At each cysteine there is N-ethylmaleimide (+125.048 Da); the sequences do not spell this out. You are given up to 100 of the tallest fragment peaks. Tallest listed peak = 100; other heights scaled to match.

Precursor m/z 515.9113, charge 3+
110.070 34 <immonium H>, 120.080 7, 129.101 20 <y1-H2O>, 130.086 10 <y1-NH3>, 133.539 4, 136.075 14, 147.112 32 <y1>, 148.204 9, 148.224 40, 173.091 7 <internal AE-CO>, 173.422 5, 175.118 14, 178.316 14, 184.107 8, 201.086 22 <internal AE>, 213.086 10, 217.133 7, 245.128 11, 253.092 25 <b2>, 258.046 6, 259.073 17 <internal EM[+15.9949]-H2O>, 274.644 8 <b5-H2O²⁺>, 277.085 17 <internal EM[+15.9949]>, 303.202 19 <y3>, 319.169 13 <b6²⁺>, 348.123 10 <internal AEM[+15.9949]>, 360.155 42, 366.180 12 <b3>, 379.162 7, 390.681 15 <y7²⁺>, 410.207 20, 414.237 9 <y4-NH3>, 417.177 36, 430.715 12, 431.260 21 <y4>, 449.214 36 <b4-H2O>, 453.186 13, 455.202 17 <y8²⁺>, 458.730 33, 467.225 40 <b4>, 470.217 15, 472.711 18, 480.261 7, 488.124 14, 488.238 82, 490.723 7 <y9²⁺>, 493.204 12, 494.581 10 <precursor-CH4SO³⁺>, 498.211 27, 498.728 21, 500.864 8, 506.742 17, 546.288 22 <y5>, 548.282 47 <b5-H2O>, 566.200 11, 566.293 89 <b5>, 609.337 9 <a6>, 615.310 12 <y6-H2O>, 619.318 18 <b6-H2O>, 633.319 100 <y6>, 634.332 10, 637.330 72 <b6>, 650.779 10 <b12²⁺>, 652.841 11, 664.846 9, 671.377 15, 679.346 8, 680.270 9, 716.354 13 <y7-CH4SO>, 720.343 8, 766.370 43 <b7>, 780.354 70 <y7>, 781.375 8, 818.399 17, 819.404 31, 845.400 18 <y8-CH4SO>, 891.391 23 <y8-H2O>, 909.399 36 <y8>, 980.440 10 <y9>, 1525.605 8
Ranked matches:
* HDLTVAEM[+15.9949]SDQGVK, probability 99%
Monoisotopic mass: 1544.7141 Da
Mass error: -1.3 ppm
Bonds covered: 12 of 13
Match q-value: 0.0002
Species: Rhodotorula toruloides
Precursor neutral mass: 1544.712 Da
Stretches of unproven order: H1-D2

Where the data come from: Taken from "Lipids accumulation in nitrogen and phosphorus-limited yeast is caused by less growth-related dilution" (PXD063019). The study's record names Yarrowia lipolytica and Rhodotorula toruloides. Conditions of this sample: strain: IFO0880; material: cells; method: label-free data-dependent acquisition, Orbitrap Fusion Lumos. Protease for the digest: trypsin. Fragmentation | HCD.